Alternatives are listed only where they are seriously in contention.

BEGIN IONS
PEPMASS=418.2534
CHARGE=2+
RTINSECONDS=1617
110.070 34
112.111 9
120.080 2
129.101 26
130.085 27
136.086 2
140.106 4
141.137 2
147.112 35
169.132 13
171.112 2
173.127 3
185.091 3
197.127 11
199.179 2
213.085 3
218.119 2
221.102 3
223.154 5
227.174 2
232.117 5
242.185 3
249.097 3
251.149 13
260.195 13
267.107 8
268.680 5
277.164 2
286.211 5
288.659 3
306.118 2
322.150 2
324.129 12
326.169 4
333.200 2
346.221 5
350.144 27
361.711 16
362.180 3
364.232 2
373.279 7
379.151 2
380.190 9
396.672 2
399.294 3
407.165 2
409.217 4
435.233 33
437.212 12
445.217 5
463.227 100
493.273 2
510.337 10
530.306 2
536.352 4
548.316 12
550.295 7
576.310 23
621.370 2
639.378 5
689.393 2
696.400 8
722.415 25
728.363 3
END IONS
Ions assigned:
mz,ion
463.227,b4
147.112,y1
110.070,imm. H
435.233,a4
130.085,y1-NH3
129.101,y1-H2O
576.310,b5
260.195,y2
169.132,a2
251.149,int(HL)
437.212,int(GEHL)
548.316,a5
324.129,int(GEH)
197.127,b2
510.337,y4
112.111,a1
380.190,int(EHL)
696.400,y6
267.107,int(EH)
373.279,y3
639.378,y5
445.217,b4-H2O
223.154,int(HL-CO)
232.117,b4²⁺
326.169,b3
140.106,b1
249.097,int(EH-H2O)
362.180,int(EHL-H2O)
242.185,y2-H2O
288.659,b5²⁺
199.179,int(LL-CO)
689.393,b6
364.232,int(HLL)
493.273,int(EHLL)
227.174,int(LL)
621.370,y5-H2O
306.118,int(GEH-H2O)
Leading candidate: (+26)-LGEHLLK
Confidence: 0.85
Not ruled out: n/a
Share of listed intensity explained: 77% | Bonds covered: 6 of 6 | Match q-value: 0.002

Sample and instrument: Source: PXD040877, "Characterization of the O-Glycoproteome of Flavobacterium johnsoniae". Organism of origin: Flavobacterium johnsoniae UW101. Sample conditions: strain: UW101; material: soluble fraction; extract: SDS-PAGE gel bands, trypsin digest. Digestion protease: trypsin. The instrument was Orbitrap Fusion Lumos.